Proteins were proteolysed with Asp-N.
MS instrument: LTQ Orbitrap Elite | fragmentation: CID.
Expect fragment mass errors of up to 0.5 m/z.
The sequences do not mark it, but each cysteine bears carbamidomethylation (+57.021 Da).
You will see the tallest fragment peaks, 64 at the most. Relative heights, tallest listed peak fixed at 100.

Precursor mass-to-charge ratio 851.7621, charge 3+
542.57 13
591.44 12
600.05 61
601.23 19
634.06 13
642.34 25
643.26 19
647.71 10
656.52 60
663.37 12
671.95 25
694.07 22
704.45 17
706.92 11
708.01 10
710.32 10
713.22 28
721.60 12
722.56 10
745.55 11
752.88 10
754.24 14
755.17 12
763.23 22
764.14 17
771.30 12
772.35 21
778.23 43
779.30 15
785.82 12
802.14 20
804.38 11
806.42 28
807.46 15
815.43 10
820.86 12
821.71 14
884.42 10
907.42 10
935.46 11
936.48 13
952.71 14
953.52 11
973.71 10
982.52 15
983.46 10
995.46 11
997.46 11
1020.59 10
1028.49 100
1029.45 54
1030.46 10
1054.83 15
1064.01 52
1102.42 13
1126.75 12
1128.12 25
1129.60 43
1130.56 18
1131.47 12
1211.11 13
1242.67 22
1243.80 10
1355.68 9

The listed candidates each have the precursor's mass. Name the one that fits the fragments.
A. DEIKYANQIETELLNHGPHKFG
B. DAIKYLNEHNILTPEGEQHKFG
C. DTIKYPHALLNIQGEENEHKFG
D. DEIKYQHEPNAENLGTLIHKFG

B: DAIKYLNEHNILTPEGEQHKFG.

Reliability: 99%
Assigned peaks: y6 = 745.55, y9 = 1028.49, y10 = 1129.60, y11 = 1242.67, y12 = 1355.68, y18^2 = 1064.01, b5 = 591.44, b6 = 704.45, b10^2 = 600.05, b11^2 = 656.52, b12^2 = 713.22, b20^3 = 778.23, y9+i = 1029.45, y10+i = 1130.56, y11+i = 1243.80